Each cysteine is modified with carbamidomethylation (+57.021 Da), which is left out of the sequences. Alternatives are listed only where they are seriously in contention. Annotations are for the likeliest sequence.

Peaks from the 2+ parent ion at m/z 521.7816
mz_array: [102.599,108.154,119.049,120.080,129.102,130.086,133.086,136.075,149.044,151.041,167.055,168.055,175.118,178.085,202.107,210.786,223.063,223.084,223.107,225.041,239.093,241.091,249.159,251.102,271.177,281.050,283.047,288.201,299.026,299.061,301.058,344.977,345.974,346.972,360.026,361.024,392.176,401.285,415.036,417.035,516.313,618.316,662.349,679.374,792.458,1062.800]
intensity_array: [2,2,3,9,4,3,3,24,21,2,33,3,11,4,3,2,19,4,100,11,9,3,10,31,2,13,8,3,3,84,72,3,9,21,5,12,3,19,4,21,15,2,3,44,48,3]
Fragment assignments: 175.12 y1 +R, 288.20 y2 +L, 401.29 y3 +L, 516.31 y4 +D, 679.37 y5 +Y, 792.46 y6 +L, 251.10 b2 +SY, 271.18 y2-NH3, 662.35 y5-NH3, 223.11 a2, 136.08 immonium Y
Possible peptides:
- SYLYDLLR: confident, 99%
Modifications: none
Monoisotopic mass: 1041.5495 Da
Precursor mass error: -0.8 ppm
Protein match: Alpha amylase domain-containing protein (gtr2, Q75JH8)
Observed mass: 1041.549 Da
Order taken from the database: S1-Y2

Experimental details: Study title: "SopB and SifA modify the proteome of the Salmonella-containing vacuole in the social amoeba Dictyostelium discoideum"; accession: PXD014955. Species in the dataset: Dictyostelium discoideum and Salmonella enterica subsp. enterica serovar Typhimurium str. 14028S. Experimental condition: fraction: gel slice 2. enzyme=trypsin. Instrument: Q Exactive (fragmentation by HCD).